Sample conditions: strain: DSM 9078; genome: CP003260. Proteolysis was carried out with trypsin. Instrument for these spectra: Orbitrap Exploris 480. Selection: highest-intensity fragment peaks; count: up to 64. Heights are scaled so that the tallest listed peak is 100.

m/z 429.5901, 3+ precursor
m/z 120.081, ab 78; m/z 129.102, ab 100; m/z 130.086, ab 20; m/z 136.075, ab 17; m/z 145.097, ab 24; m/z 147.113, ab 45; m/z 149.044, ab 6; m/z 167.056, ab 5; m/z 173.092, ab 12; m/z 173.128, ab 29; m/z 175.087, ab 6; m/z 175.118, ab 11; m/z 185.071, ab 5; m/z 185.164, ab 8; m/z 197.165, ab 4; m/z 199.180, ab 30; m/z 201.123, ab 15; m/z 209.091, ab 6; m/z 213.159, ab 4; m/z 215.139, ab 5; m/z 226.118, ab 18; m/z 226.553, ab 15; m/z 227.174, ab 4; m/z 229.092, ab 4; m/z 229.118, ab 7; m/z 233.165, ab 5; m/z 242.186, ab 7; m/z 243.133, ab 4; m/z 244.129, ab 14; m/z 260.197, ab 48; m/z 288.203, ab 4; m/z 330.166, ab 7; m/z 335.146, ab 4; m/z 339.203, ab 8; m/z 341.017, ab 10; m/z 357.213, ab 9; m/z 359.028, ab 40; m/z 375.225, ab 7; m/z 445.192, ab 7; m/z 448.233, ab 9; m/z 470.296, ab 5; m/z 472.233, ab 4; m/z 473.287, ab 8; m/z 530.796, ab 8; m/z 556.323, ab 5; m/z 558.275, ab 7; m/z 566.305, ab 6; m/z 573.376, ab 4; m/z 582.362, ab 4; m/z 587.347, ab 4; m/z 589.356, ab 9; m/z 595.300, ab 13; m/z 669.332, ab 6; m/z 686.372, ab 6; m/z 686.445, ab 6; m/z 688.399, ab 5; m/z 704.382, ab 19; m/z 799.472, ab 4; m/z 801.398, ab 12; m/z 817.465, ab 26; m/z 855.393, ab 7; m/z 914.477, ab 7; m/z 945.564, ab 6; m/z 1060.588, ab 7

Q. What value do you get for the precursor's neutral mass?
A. By the relation M = (m/z − 1.00728) × 3, M is 1285.748 Da.

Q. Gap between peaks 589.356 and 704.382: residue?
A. The difference is 115.026, which corresponds to aspartate (D), residue mass 115.027.

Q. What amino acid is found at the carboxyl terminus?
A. Lysine, symbol K.

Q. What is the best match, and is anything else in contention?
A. IIDKLDTLDIK (prob. 0.99)

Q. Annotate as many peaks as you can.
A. 129.102: y1-18; 130.086: y1-17; 147.113: y1; 199.180: a2; 227.174: b2; 242.186: y2-18; 260.197: y2; 330.166: LDT internal; 357.213: y3-18; 375.225: y3; 445.192: DTLD internal; 470.296: b4; 473.287: y8(2+); 530.796: y9(2+); 589.356: y5; 686.372: y6-18; 704.382: y6; 817.465: y7; 945.564: y8; 1060.588: y9

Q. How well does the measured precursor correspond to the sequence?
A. The expected m/z is 429.5904, making the error -0.7 ppm.

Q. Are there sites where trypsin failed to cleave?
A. 1 missed: after K4.